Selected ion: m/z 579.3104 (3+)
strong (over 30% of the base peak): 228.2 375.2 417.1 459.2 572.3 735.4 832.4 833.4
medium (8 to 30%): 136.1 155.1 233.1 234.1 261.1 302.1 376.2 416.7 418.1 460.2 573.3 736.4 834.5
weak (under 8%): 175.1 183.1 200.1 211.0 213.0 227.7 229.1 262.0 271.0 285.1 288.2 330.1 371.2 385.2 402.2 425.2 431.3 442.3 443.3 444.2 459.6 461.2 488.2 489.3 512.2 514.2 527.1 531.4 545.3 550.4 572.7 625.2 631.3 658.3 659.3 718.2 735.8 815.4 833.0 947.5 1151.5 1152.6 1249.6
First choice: INFIPGFDPYIGNIR
Match probability: 99%
PTMs: none; Monoisotopic mass: 1734.9093 Da; Mass error: +0.0 ppm; Explained intensity: 63%; Backbone bonds with an ion: 12 of 14; Measured neutral mass: 1734.909 Da
Identified fragments: 136.1 -> immonium Y; 175.1 -> y1; 200.1 -> a2; 211.0 -> b2-NH3; 228.2 -> b2; 288.2 -> y2; 375.2 -> b3; 376.2 -> b3 13C; 385.2 -> y3-NH3; 402.2 -> y3; 417.1 -> y7++; 442.3 -> y4-NH3; 459.2 -> y4; 488.2 -> b4; 572.3 -> y5; 735.4 -> y6; 815.4 -> y7-NH3; 832.4 -> y7; 947.5 -> y8; 1151.5 -> y10; 1152.6 -> y10 13C

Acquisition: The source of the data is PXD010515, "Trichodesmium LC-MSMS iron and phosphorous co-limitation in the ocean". The analysed material came from Trichodesmium erythraeum IMS101. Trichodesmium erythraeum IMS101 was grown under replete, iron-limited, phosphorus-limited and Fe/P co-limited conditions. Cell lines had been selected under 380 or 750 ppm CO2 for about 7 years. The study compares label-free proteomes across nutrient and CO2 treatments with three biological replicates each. Conditions of this sample: strain: IMS101. Peptides were generated by digestion with trypsin. For these measurements the instrument was Orbitrap Fusion. Fragment tolerance: 0.5 m/z.